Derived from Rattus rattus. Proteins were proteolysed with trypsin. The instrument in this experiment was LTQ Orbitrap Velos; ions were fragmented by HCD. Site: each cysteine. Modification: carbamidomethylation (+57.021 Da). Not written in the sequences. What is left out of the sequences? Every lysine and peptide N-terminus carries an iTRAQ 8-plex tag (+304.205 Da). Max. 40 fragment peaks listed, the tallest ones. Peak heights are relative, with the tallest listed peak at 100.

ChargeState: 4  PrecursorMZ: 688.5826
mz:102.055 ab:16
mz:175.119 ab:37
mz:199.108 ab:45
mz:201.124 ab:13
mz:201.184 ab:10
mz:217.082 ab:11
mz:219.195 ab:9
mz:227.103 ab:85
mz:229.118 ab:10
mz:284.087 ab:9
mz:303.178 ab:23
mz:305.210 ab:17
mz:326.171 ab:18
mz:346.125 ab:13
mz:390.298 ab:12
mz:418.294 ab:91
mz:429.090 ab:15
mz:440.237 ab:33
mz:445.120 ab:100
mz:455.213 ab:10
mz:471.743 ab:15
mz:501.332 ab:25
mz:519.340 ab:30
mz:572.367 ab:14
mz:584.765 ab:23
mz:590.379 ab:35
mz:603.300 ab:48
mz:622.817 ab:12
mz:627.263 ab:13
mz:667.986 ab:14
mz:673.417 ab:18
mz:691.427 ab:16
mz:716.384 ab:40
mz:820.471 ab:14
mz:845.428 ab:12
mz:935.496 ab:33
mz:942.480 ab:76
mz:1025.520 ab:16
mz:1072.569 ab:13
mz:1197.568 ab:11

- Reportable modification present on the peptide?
  Affirmative: oxidation on M14.

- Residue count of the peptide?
  21 residues in total.

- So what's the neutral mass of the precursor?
  The calculation (m/z − 1.00728) × 4 returns 2750.301 Da.

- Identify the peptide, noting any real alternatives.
  1. ITATEDTPEVEGDM[+15.9949]PELYHQR [secure, 99%]

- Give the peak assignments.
  418.294 b1 | 227.103 int. PE | 942.480 y7 | 603.300 y4 | 199.108 int. TP | 716.384 y5 | 175.119 y1 | 590.379 b3 | 440.237 y3 | 935.496 b6 | 519.340 b2 | 501.332 b2-H2O | 303.178 y2 | 326.171 int. PEV | 673.417 b4-H2O | 305.210 tag ion | 1025.520 y8-CH4SO | 691.427 b4 | 102.055 imm. E | 471.743 y7++ | 820.471 b5 | 572.367 b3-H2O | 627.263 int. PEVEGD | 346.125 int. TED | 201.124 int. EV-CO | 845.428 y6 | 390.298 a1 | 217.082 int. DT | 1197.568 y10-CH4SO | 455.213 int. PEVE | 229.118 int. EV

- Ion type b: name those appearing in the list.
  b1, b2, b3, b4, b5 and b6.

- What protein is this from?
  KIF-binding protein (Kifbp, Q4G074, Rattus norvegicus), residues 282 to 302.